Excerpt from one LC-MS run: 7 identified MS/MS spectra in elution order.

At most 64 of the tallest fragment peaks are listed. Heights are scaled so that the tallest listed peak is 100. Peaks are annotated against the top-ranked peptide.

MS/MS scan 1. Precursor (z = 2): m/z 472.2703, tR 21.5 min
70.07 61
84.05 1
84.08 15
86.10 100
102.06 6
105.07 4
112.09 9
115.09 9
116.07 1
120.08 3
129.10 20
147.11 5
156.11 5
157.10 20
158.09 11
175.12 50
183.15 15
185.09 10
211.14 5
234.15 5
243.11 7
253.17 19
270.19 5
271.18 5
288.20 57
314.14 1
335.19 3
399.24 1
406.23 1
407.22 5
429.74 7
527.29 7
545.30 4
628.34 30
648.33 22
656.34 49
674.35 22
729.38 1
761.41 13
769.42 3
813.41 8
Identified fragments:
175.12: y_1 +R
288.20: y_2 +I
545.30: y_4 +QE
674.35: y_5 +E
270.19: b_2 +LR
399.24: b_3 +E
527.29: b_4 +Q
656.34: b_5 +E
769.42: b_6 +I
158.09: y_1-NH3
271.18: y_2-NH3
813.41: y_6-NH3
407.22: y_6-NH3++
253.17: b_2-NH3
628.34: a_5
84.05: immonium E-H2O
86.10: immonium L/I
102.06: immonium E
112.09: immonium R-NH3
Candidates: {"LREQEIR": "95%"}

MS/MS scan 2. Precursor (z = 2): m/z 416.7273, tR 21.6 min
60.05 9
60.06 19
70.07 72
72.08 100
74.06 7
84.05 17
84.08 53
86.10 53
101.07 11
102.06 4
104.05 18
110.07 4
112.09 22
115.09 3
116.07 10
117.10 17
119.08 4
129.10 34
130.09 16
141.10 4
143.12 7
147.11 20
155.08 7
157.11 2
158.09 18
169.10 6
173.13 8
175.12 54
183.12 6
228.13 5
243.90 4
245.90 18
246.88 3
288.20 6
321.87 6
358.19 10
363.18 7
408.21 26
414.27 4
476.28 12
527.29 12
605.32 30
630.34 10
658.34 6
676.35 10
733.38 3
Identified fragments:
175.12: y_1 +R
363.18: y_3 +GM
676.35: y_6 +ALE
527.29: b_5
658.34: b_6 +M
157.11: y_1-H2O
158.09: y_1-NH3
630.34: a_6
408.21: prec-NH3++
84.05: immonium E-H2O
86.10: immonium L/I
102.06: immonium E
104.05: immonium M
112.09: immonium R-NH3
Candidates: {"RALEGMR": "95%"}

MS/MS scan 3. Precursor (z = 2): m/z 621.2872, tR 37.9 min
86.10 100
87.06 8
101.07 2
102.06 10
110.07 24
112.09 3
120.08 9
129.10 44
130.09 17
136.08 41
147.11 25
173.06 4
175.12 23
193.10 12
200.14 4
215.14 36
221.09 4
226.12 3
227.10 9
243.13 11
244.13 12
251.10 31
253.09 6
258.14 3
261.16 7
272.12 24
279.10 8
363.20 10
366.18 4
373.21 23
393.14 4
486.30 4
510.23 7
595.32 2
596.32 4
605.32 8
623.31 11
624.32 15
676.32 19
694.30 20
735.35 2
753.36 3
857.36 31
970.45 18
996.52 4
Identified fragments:
175.12: y_1 +R
363.20: y_3 +TS
694.30: y_6 +SED
857.36: y_7 +Y
970.45: y_8 +L
173.06: b_2 +DG
272.12: b_3 +V
244.13: a_3
251.10: int. YS
86.10: immonium L/I
102.06: immonium E
112.09: immonium R-NH3
136.08: immonium Y
Candidates: {"DGVLYSEDTSR": "99%"}

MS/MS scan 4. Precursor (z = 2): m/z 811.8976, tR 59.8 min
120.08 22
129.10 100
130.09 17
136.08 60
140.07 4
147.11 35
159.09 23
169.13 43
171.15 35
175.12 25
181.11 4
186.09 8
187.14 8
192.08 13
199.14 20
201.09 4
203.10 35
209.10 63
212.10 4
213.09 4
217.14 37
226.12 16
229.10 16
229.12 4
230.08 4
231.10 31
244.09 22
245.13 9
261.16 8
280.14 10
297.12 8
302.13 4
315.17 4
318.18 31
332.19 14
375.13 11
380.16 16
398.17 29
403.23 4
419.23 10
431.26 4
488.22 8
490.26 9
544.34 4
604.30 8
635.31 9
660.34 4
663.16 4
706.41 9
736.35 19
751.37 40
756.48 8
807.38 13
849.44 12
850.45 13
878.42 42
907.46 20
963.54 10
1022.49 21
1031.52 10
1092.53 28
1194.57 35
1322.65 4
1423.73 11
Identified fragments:
147.11: y_1 +K
332.19: y_3 +NA
403.23: y_4 +A
490.26: y_5 +S
604.30: y_6 +N
751.37: y_7 +F
850.45: y_8 +V
907.46: y_9 +G
1022.49: y_10 +D
245.13: b_2 +IM
488.22: b_4 +QD
129.10: y_1-H2O
130.09: y_1-NH3
315.17: y_3-NH3
217.14: a_2
375.13: int. MQD
120.08: immonium F
Candidates: {"IMQDIDGVFNSANAK": "99%"}

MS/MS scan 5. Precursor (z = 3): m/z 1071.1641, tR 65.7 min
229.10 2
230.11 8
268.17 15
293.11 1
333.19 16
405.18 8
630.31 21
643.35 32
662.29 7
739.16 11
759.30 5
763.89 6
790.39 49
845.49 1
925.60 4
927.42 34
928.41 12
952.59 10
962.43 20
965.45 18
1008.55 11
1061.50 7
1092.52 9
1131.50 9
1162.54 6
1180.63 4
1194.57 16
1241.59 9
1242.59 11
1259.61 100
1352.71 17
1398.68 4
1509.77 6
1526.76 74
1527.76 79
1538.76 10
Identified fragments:
333.19: y_2 +WK
790.39: y_6
962.43: y_8 +GD
1061.50: y_9 +V
1162.54: y_10 +T
1259.61: y_11 +P
630.31: y_11++
1526.76: y_14 +PAV
763.89: y_14++
1241.59: y_11-H2O
1242.59: y_11-NH3
230.11: int. TQ
268.17: int. VPA
293.11: int. YE
1527.76: y_14 isotope
Candidates: {"EGTYENTEGFTQQTVPAVPTVGDARDDWK": "90%"}

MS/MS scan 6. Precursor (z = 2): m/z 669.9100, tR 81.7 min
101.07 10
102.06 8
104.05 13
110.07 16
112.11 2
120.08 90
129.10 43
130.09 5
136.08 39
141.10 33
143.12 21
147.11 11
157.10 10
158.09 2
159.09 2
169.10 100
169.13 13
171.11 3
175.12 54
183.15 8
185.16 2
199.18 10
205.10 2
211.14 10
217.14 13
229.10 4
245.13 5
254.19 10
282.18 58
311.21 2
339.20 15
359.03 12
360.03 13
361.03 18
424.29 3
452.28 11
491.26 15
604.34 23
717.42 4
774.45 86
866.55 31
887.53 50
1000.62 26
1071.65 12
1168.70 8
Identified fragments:
175.12: y_1 +R
491.26: y_4 +STQ
604.34: y_5 +I
717.42: y_6 +I
774.45: y_7 +G
887.53: y_8 +L
1000.62: y_9 +I
1071.65: y_10 +A
1168.70: y_11 +P
171.11: b_2 +GI
339.20: b_4 +PA
452.28: b_5 +I
158.09: y_1-NH3
143.12: a_2
311.21: a_4
424.29: a_5
282.18: int. IPA
101.07: immonium Q
Candidates: {"GIPAILGIISTQR": "99%"}

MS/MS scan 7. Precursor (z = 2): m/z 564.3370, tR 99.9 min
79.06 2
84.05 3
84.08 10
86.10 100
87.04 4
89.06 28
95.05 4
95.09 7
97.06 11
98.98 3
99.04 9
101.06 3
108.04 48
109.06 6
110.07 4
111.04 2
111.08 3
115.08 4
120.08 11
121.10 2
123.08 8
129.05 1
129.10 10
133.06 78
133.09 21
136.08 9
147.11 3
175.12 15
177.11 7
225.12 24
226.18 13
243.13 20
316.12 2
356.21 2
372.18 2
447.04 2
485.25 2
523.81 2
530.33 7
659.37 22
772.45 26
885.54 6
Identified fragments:
175.12: y_1 +R
530.33: y_4 +EII
659.37: y_5 +E
772.45: y_6 +L
885.54: y_7 +L
243.13: b_2 +(ac)-SL
356.21: b_3 +L
225.12: b_2-H2O
84.05: immonium E-H2O
86.10: immonium L/I
Candidates: {"(ac)-SLLLEEIIR": "99%"}

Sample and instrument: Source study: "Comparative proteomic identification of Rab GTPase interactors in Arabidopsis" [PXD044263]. Source organism: Arabidopsis thaliana. The study sought candidate interactors of post-Golgi Rab GTPases in Arabidopsis roots. GFP-tagged RAB-A5c, RAB-A2a and RAB-G3f were pulled down with anti-GFP beads from crosslinked microsomes, with untagged wild-type Col-0 plants as control, about three replicates per line. Interactor lists were ranked by comparing the proteomes. Sample details: strain: Col-0; material: roots; treatment: naphthyl acetic acid; dose: 5 µM; time: 3 days after treatment (17 days growth); medium: 0.3x Murashige and Skoog, 1% sucrose, liquid; extract: anti-GFP co-immunoprecipitation of crosslinked microsomes. The digest was prepared with trypsin. These spectra were measured on Q Exactive.